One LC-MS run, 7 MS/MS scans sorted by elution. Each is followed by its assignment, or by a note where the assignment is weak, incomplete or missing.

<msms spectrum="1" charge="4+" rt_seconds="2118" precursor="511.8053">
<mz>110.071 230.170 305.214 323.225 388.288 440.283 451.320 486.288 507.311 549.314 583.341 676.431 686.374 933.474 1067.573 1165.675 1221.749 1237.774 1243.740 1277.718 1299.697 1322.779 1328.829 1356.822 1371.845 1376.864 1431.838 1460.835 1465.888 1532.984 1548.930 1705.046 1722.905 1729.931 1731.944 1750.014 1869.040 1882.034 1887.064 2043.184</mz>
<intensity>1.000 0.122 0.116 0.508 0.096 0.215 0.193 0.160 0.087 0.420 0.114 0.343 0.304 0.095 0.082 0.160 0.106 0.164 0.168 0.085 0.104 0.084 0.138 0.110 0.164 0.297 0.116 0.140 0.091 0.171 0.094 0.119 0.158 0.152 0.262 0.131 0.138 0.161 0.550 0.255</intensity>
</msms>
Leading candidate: [TMTpro]-HK[TMTpro]TGPNLHGLFGR via the M+2 peak (more likely than not)
Measured neutral mass: 2043.192 Da (M+2 peak)
Peaks accounted for:
110.071 → Imm-H
549.314 → y5+
686.374 → y6+
1243.740 → b6+
1328.829 → a7+
305.214 → whole tag
1356.822 → b7+
1067.573 → y10+

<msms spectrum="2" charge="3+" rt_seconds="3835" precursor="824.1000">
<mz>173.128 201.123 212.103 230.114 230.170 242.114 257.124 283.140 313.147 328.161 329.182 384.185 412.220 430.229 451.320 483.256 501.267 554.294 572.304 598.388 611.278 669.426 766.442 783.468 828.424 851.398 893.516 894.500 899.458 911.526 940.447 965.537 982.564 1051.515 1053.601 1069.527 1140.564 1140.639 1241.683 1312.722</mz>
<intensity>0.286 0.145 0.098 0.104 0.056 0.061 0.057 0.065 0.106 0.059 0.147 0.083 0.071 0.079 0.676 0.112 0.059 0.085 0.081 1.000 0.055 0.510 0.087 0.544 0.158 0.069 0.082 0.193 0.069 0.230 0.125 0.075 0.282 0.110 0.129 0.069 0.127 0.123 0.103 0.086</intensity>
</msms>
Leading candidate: TVQTAAANAASTAATSAAQNAFK[TMTpro] (almost certain)
Modified residues: a TMTpro tag on K23; Calculated mass: 2469.2784 Da; Mass error: -0.1 ppm; Backbone bonds with an ion: 17 of 22; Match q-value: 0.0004; Protein's organism: Rattus norvegicus; Measured neutral mass: 2469.278 Da
Peaks accounted for:
598.388 → y2+
451.320 → y1+
783.468 → y4+
669.426 → y3+
173.128 → a2+
982.564 → y6+
911.526 → y5+
894.500 → y5-NH3+
828.424 → b9+
329.182 → b3+
201.123 → b2+
1053.601 → y7+
1140.564 → b13-H2O+
1140.639 → y8+
483.256 → b5-H2O+
230.114 → int(QT)
1241.683 → y9+
212.103 → int(QT-H2O)
766.442 → y4-NH3+
1312.722 → y10+
554.294 → b6-H2O+
572.304 → b6+
430.229 → b4+
965.537 → y6-NH3+
412.220 → b4-H2O+
899.458 → b10+
1069.527 → b12-H2O+
501.267 → b5+
328.161 → int(AAAN)
257.124 → int(AAN)

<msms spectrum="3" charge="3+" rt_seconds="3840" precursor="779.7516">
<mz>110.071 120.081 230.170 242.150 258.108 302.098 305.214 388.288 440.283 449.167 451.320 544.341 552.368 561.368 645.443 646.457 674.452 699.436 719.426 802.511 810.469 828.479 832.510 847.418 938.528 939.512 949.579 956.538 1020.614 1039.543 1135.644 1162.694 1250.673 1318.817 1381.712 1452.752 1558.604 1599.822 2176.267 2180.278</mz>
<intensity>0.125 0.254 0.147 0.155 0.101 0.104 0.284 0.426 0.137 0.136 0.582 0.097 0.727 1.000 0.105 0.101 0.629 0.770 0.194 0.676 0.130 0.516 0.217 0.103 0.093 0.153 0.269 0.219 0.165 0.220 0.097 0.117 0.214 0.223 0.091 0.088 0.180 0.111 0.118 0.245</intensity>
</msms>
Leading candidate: K[TMTpro]QIQFADDMQEFTK[TMTpro] (almost certain)
Modified residues: a TMTpro tag on K1 and a TMTpro tag on K14; Calculated mass: 2336.2332 Da; Mass error: -0.1 ppm; Backbone bonds with an ion: 12 of 13; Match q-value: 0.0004; Protein's organism: Rattus norvegicus; Measured neutral mass: 2336.233 Da
Peaks accounted for:
561.368 → b2+
699.436 → y3+
552.368 → y2+
802.511 → b4+
674.452 → b3+
451.320 → y1+
828.479 → y4+
305.214 → whole tag
949.579 → b5+
120.081 → Imm-F
956.538 → y5+
1250.673 → b8+
1020.614 → b6+
242.150 → int(QI)
939.512 → y5-NH3+
449.167 → int(FADD)
810.469 → y4-H2O+
302.098 → int(ADD)
646.457 → a3+
258.108 → int(QE)
544.341 → b2-NH3+
1135.644 → b7+
938.528 → y5-H2O+
1381.712 → b9+

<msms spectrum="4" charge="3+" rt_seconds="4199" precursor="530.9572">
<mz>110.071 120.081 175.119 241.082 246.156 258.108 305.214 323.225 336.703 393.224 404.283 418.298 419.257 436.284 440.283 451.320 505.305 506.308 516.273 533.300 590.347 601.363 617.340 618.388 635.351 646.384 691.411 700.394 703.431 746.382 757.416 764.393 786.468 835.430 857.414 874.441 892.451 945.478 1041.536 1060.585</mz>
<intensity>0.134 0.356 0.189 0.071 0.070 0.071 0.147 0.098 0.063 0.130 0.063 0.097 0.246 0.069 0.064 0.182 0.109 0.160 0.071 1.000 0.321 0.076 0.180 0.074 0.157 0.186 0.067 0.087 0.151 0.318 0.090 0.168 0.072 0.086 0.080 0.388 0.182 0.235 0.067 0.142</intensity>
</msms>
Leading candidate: unknown
Measured neutral mass: 1589.850 Da

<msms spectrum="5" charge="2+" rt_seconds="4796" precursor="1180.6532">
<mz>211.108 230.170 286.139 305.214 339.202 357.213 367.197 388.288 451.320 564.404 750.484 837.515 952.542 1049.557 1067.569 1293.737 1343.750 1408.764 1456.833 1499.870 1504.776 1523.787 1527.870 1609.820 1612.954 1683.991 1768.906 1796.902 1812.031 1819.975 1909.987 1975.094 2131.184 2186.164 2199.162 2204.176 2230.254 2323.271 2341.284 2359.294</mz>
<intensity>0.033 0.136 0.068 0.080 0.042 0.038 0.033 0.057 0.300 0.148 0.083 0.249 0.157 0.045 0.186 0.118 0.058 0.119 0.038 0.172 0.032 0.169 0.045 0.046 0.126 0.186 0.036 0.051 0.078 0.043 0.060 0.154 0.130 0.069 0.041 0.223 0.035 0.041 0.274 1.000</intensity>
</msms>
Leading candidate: EVGVYEALK[TMTpro]DDSWLK[TMTpro] (almost certain)
Modified residues: a TMTpro tag on K9 and a TMTpro tag on K15; Calculated mass: 2359.2921 Da; Mass error: -0.1 ppm; Backbone bonds with an ion: 10 of 14; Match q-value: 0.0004; Protein's organism: Rattus norvegicus; Measured neutral mass: 2359.292 Da
Peaks accounted for:
451.320 → y1+
837.515 → y4+
1683.991 → y9+
1067.569 → y6+
1499.870 → y7+
1523.787 → b11+
952.542 → y5+
564.404 → y2+
1612.954 → y8+
1408.764 → b10+
1293.737 → b9+
750.484 → y3+
305.214 → whole tag
286.139 → b3+
1909.987 → b14+
1796.902 → b13+
1049.557 → y6-H2O+
1768.906 → a13+
367.197 → b4-H2O+
211.108 → b2-H2O+

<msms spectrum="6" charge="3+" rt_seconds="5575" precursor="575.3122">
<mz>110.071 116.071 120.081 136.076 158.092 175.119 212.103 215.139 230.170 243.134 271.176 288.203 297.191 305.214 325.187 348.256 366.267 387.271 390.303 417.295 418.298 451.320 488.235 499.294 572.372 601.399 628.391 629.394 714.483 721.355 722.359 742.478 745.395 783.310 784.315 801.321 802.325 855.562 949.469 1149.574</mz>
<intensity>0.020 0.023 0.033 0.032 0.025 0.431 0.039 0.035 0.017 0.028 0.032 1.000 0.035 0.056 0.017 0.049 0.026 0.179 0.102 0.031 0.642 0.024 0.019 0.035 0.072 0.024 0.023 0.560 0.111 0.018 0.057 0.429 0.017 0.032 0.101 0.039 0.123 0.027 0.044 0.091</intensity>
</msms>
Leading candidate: [TMTpro]-IPGGIIEDSC[Trioxidation]VLR (highly likely)
Modified residues: a TMTpro tag on the N-terminus and trioxidation on C10; Calculated mass: 1722.9147 Da; Mass error: +0.1 ppm; Backbone bonds with an ion: 8 of 12; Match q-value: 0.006; Protein's organism: Rattus norvegicus; Measured neutral mass: 1722.915 Da
Peaks accounted for:
288.203 → y2+
418.298 → b1+
629.394 → b4+
175.119 → y1+
742.478 → b5+
387.271 → y3+
714.483 → a5+
390.303 → a1+
572.372 → b3+
305.214 → whole tag
212.103 → int(PGG)
215.139 → int(IE-CO)
271.176 → y2-NH3+
243.134 → int(IE)
855.562 → b6+
158.092 → y1-NH3+
601.399 → a4+
325.187 → int(PGGI)

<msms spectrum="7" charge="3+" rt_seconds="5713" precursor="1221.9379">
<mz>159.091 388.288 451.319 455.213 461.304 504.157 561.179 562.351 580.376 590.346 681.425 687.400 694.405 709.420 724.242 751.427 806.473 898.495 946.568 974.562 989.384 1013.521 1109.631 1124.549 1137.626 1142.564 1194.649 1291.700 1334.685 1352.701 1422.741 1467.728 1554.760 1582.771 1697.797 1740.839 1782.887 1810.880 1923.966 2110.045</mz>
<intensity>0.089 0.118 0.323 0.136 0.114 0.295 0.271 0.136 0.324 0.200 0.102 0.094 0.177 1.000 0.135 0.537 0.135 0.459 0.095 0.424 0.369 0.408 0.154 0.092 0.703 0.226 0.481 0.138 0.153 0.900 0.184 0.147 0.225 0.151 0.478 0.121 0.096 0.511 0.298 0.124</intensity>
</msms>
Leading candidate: FK[TMTpro]EPPAYGPMC[Carbamidomethyl]DILWSDPLEDFGNEK[TMTpro] (highly likely)
Modified residues: a TMTpro tag on K2, carbamidomethylation on C11 and a TMTpro tag on K26; Calculated mass: 3662.7922 Da; Mass error: -0.1 ppm; Backbone bonds with an ion: 21 of 25; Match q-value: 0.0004; Protein's organism: Rattus norvegicus; Measured neutral mass: 3662.792 Da
Peaks accounted for:
709.420 → b3+
1352.701 → y9+
1137.626 → b7+
751.427 → y4+
1810.880 → b13+
1194.649 → b8+
1697.797 → b12+
898.495 → y5+
974.562 → b6+
1013.521 → y6+
580.376 → b2+
451.319 → y1+
1923.966 → b14+
504.157 → int(PMC[Carbamidomethyl]D)
1142.564 → y7+
1554.760 → y11+
1422.741 → b10+
694.405 → y3+
1109.631 → a7+
1334.685 → y9-H2O+
1582.771 → b11+
1467.728 → y10+
1291.700 → b9+
455.213 → int(DPLE)
562.351 → y2-H2O+
806.473 → b4+
2110.045 → b15+
1740.839 → y12+
681.425 → a3+
1782.887 → a13+
946.568 → a6+
1124.549 → y7-H2O+
159.091 → Imm-W

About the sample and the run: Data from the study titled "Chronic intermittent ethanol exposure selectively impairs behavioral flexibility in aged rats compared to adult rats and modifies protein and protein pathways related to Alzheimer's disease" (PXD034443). The sample was taken from Rattus norvegicus. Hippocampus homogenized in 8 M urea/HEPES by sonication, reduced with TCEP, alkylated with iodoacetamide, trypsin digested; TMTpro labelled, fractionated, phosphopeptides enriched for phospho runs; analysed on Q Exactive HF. Experimental condition: material: hippocampus; time: young adult (8 weeks old at start); tmt mix: ethanol gavage and water gavage rats; fraction: 22. Protease: trypsin. The measurements were made on Q Exactive HF.